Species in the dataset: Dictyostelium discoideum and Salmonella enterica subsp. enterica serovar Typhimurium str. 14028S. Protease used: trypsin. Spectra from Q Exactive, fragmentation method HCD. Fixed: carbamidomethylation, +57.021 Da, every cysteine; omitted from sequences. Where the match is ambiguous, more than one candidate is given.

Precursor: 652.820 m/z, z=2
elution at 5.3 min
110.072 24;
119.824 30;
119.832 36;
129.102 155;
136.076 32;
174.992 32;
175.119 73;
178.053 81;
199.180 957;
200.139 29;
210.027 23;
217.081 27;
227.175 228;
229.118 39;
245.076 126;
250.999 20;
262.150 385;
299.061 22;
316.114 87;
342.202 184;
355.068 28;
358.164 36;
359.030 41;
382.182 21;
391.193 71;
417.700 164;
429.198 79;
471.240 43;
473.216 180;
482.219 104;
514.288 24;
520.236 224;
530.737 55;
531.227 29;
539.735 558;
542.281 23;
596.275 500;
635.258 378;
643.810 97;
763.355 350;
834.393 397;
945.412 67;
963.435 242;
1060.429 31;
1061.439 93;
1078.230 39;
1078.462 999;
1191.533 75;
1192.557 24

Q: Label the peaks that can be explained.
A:
175.119	y1
262.150	y2
391.193	y3
520.236	y4
635.258	y5
763.355	y6
382.182	y6^2
834.393	y7
417.700	y7^2
963.435	y8
482.219	y8^2
1078.462	y9
539.735	y9^2
596.275	y10^2
227.175	b2
342.202	b3
471.240	b4
542.281	b5
473.216	y8-18^2
1061.439	y9-17
531.227	y9-17^2
199.180	a2
514.288	a5
643.810	precursor-18^2
200.139	int AK
217.081	int ES
229.118	int ID
245.076	int DE
316.114	int DEA
429.198	int IDEA

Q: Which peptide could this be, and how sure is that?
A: {"IIDEAKN[Deamidated]EESR": "confident, 99%"}

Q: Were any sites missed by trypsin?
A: 1; cleavage was missed after K6.

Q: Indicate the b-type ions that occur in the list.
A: b2, b3, b4 and b5.